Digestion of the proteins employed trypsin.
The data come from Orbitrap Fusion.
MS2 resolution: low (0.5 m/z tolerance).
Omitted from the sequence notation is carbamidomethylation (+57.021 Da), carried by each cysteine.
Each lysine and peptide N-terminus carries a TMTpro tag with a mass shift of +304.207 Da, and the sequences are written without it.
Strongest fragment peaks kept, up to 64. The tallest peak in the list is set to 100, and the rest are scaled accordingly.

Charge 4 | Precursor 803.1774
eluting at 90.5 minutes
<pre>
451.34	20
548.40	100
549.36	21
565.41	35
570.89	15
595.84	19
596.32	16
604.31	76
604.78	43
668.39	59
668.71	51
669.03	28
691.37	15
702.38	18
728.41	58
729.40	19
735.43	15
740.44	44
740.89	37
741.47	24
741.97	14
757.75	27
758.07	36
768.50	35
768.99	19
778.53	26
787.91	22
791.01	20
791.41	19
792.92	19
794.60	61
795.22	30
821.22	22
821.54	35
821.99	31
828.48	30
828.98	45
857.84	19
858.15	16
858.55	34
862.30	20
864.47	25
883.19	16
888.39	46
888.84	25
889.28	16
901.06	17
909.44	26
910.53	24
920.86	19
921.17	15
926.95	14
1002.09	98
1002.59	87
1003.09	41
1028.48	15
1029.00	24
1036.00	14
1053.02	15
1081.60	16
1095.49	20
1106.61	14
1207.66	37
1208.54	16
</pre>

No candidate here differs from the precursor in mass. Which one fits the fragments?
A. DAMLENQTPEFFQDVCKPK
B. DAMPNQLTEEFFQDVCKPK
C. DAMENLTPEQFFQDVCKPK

A - DAMLENQTPEFFQDVCKPK.

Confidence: 0.99
Peak annotations: 451.34 -> y1 +K; 548.40 -> y2 +P; 570.89 -> y4²⁺ +CK; 1002.09 -> y11²⁺; 668.39 -> y11³⁺; 1053.02 -> y12²⁺ +T; 702.38 -> y12³⁺; 735.43 -> b4; 1106.61 -> b7 +ENQ; 1207.66 -> b8 +T; 791.01 -> b11²⁺ +PEF; 604.31 -> b3-H2O or b8²⁺; 864.47 -> b5 or b12²⁺; 549.36 -> y2 iso1; 1208.54 -> b8 iso1